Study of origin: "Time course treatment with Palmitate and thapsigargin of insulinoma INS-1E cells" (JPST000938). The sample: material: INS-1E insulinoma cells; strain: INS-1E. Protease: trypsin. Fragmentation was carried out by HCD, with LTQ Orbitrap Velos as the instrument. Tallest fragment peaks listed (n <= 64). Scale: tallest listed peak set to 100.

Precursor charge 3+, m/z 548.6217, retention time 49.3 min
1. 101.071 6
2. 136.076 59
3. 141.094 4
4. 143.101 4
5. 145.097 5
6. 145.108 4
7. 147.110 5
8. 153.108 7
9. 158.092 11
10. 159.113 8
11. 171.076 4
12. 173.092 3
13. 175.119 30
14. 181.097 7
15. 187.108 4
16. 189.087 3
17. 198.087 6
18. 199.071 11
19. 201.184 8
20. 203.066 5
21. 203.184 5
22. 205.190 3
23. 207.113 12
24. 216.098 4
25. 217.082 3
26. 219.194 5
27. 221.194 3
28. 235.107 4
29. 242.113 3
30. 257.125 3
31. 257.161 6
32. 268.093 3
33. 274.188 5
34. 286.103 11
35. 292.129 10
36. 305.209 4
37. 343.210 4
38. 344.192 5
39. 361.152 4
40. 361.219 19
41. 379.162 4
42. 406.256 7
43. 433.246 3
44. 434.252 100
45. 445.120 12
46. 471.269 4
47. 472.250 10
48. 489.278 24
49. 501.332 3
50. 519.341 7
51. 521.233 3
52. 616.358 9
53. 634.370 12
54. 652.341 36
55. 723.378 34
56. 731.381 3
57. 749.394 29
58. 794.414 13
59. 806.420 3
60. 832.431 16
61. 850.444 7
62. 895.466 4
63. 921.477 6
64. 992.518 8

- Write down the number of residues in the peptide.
  Residues: 12.

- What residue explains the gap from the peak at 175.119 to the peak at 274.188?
  The two peaks differ by 99.069; this matches valine (V), residue mass 99.068.

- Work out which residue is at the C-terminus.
  It is arginine (R).

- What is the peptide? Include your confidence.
  1. (itraq8)-ELSDTAAYQSVR	99%

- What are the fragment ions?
  101.07 -> imm. Q, 136.08 -> imm. Y, 145.10 -> TA-CO internal, 158.09 -> y1-NH3+, 159.11 -> SV-CO internal, 173.09 -> TA internal, 175.12 -> y1+, 187.11 -> SV internal, 189.09 -> DT-CO internal, 198.09 -> QS-H2O internal, 199.07 -> DT-H2O internal, 203.07 -> SD internal, 207.11 -> AY-CO internal, 216.10 -> QS internal, 217.08 -> DT internal, 235.11 -> AY internal, 257.16 -> y2-NH3+, 274.19 -> y2+, 292.13 -> YQ internal, 305.21 -> tag ion, 343.21 -> y3-H2O+, 344.19 -> y3-NH3+, 361.15 -> YQS-H2O internal, 361.22 -> y3+, 379.16 -> YQS internal, 406.26 -> a1+, 434.25 -> b1+, 471.27 -> y4-H2O+, 472.25 -> y4-NH3+, 489.28 -> y4+, 519.34 -> a2+, 616.36 -> b3-H2O+, 634.37 -> b3+, 652.34 -> y5+, 723.38 -> y6+, 731.38 -> b4-H2O+, 749.39 -> b4+, 794.41 -> y7+, 832.43 -> b5-H2O+, 850.44 -> b5+, 895.47 -> y8+, 921.48 -> b6+, 992.52 -> b7+